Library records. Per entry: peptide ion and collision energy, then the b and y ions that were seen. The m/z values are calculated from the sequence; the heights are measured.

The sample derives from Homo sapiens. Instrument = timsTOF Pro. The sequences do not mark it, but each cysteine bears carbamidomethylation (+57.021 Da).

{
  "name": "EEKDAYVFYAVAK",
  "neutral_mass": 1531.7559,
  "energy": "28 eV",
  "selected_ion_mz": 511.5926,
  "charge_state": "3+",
  "ions": [[388.255, 59, "y4"], [551.319, 83, "y5"], [573.251, 24, "b5"], [698.387, 57, "y6"], [736.315, 100, "b6"]]
}

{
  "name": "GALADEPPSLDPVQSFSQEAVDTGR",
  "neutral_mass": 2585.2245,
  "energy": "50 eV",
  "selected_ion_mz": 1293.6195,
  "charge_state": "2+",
  "ions": [[333.188, 75, "y3"], [547.283, 100, "y5"], [838.394, 27, "b9"], [1066.505, 56, "b11"], [1109.522, 66, "y10"], [1262.626, 61, "b13"]]
}

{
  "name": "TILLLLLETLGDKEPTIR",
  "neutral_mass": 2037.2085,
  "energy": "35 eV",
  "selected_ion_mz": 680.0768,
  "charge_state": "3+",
  "ions": [[328.223, 49, "b3"], [441.307, 30, "b4"], [486.303, 49, "y4"], [565.314, 47, "y10^2+"], [615.346, 30, "y5"], [667.475, 33, "b6"], [686.378, 52, "y12^2+"], [742.920, 38, "y13^2+"], [743.441, 35, "y6"], [799.462, 45, "y14^2+"], [856.004, 50, "y15^2+"], [858.468, 27, "y7"], [912.546, 100, "y16^2+"], [915.489, 25, "y8"], [1028.573, 48, "y9"], [1129.621, 30, "y10"], [1258.664, 19, "y11"], [1371.748, 41, "y12"], [1484.832, 27, "y13"]]
}

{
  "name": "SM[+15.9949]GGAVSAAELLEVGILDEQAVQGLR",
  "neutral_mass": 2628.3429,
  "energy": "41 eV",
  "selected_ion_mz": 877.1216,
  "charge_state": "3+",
  "ions": [[345.224, 36, "y3"], [473.283, 36, "y4"], [519.223, 48, "b6"], [572.352, 51, "y5"], [606.255, 33, "b7"], [643.389, 45, "y6"], [677.292, 37, "b8"], [699.391, 91, "y13^2+"], [748.329, 45, "b9"], [763.912, 16, "y14^2+"], [771.447, 58, "y7"], [876.996, 66, "y16^2+"], [877.372, 35, "b10"], [900.490, 36, "y8"], [977.036, 42, "y18^2+"], [990.456, 100, "b11"], [1015.517, 26, "y9"], [1103.540, 48, "b12"], [1128.601, 38, "y10"], [1232.583, 31, "b13"], [1241.685, 23, "y11"], [1298.706, 42, "y12"], [1388.673, 51, "b15"]]
}

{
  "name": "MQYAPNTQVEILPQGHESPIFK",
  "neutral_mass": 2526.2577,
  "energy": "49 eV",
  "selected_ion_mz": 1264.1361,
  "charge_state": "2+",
  "ions": [[423.170, 40, "b3"], [494.207, 27, "b4"], [591.350, 65, "y5"], [705.302, 61, "b6"], [720.393, 38, "y6"], [806.350, 30, "b7"], [857.452, 55, "y7"], [1033.477, 40, "b9"], [1139.584, 100, "y10"], [1275.604, 49, "b11"], [1388.688, 48, "b12"], [1494.795, 52, "y13"], [1593.864, 22, "y14"]]
}

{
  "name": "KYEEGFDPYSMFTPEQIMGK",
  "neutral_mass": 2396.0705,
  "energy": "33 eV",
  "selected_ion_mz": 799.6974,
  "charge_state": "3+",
  "ions": [[401.710, 75, "y7^2+"], [448.259, 49, "y4"], [452.234, 100, "y8^2+"], [550.251, 15, "b4"], [608.761, 76, "b10^2+"], [674.282, 60, "b11^2+"], [754.341, 84, "b6"], [798.340, 53, "b13^2+"], [802.413, 48, "y7"], [869.368, 31, "b7"], [903.460, 62, "y8"], [911.387, 62, "b15^2+"], [966.420, 13, "b8"], [1050.529, 47, "y9"], [1129.484, 40, "b9"], [1181.569, 38, "y10"], [1268.601, 38, "y11"]]
}

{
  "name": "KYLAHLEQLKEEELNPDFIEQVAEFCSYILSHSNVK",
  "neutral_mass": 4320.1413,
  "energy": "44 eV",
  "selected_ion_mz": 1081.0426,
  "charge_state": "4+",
  "ions": [[574.309, 74, "y10^2+"], [584.315, 57, "y5"], [612.859, 60, "b10^2+"], [613.346, 41, "b5"], [654.324, 57, "y11^2+"], [671.347, 54, "y6"], [677.380, 86, "b11^2+"], [727.858, 100, "y12^2+"], [741.901, 26, "b12^2+"], [784.431, 26, "y7"], [862.965, 65, "b14^2+"], [897.515, 23, "y8"], [919.986, 65, "b15^2+"], [941.462, 74, "y16^2+"], [968.512, 46, "b16^2+"], [1060.579, 68, "y9"], [1062.525, 30, "y18^2+"], [1096.615, 28, "b9"], [1099.560, 81, "b18^2+"], [1147.611, 33, "y10"], [1156.102, 53, "b19^2+"], [1224.710, 36, "b10"], [1242.099, 50, "y21^2+"], [1284.653, 39, "b21^2+"], [1299.121, 36, "y22^2+"], [1334.187, 40, "b22^2+"], [1369.705, 41, "b23^2+"], [1454.710, 86, "y12"]]
}

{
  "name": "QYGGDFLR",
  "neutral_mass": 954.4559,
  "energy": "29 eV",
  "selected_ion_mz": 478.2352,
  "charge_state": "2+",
  "ions": [[288.203, 29, "y2"], [349.151, 22, "b3"], [435.271, 23, "y3"], [550.298, 20, "y4"], [607.320, 22, "y5"], [664.341, 100, "y6"], [781.352, 18, "b7"], [827.405, 28, "y7"]]
}

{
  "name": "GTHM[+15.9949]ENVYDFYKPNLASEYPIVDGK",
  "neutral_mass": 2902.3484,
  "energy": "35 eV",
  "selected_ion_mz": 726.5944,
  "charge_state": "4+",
  "ions": [[296.135, 41, "b3"], [314.687, 69, "y6^2+"], [319.161, 15, "y3"], [396.219, 35, "y7^2+"], [418.230, 37, "y4"], [531.314, 26, "y5"], [572.213, 24, "b5"], [596.316, 15, "y11^2+"], [628.366, 100, "y6"], [686.256, 29, "b6"], [701.864, 26, "y13^2+"], [785.325, 76, "b7"], [791.430, 9, "y7"], [856.872, 36, "b14^2+"], [913.414, 18, "b15^2+"], [920.472, 42, "y8"], [948.388, 26, "b8"], [948.933, 27, "b16^2+"], [978.491, 18, "y17^2+"], [1007.504, 25, "y9"], [1063.415, 8, "b9"], [1078.542, 9, "y10"], [1138.502, 23, "b19^2+"], [1191.626, 17, "y11"], [1210.483, 28, "b10"], [1305.668, 15, "y12"]]
}

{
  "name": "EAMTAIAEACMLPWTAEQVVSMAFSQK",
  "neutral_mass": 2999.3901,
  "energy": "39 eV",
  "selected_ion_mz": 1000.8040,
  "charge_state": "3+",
  "ions": [[356.178, 83, "y6^2+"], [580.309, 49, "y5"], [854.922, 100, "y15^2+"], [888.413, 71, "b9"], [897.450, 60, "y8"], [1056.999, 39, "y18^2+"], [1124.577, 41, "y10"], [1324.657, 33, "y12"]]
}